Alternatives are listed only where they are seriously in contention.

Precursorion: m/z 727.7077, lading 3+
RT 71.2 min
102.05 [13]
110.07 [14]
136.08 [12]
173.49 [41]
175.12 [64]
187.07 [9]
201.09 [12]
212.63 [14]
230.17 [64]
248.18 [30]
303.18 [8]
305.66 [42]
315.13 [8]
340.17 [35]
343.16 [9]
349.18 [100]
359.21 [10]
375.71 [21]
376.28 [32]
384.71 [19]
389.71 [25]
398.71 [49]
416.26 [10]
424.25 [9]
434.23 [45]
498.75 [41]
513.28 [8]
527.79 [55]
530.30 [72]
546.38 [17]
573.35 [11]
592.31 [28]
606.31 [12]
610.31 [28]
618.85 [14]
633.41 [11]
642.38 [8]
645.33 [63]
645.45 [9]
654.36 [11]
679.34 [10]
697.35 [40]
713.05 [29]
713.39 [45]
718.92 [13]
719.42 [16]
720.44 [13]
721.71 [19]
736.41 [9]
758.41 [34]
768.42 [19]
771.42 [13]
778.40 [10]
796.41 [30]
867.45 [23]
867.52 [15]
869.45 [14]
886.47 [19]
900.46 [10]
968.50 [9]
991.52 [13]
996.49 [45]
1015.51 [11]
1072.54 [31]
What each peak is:
y1 175.12
y2 303.18
y3 416.26
y4 530.30
y5 645.33
y6 758.41
y7 886.47
y8 1015.51
y9 1072.54
b1 424.25
b1(2+) 212.63
b3 610.31
b3(2+) 305.66
b4 697.35
b4(2+) 349.18
b5 796.41
b5(2+) 398.71
b6 867.45
b6(2+) 434.23
b7 996.49
b7(2+) 498.75
y4-NH3 513.28
y7-NH3 869.45
b4-H2O 679.34
b4-H2O(2+) 340.17
b5-H2O 778.40
b5-H2O(2+) 389.71
a5 768.42
a7 968.50
AD internal 187.07
AE internal 201.09
GEQ internal 315.13
IDN internal 343.16
imm E 102.05
imm H 110.07
whole tag 230.17
Ranked matches:
#1 [+229.1629]-H[+57.0215]ADSVAELGEQIDNLQR (fairly high, 90%)
Monoisotopic mass: 2180.1025 Da
Mass error: -0.5 ppm
Precursor neutral mass: 2180.101 Da
Residues whose order the peaks leave open: A2-D3

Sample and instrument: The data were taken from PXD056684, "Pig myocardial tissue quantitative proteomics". The sample was prepared from Sus scrofa domesticus. Sample details: strain: Large White; material: myocardial tissue. Digestion of the proteins employed trypsin. Instrument = Orbitrap Fusion; fragmentation = HCD.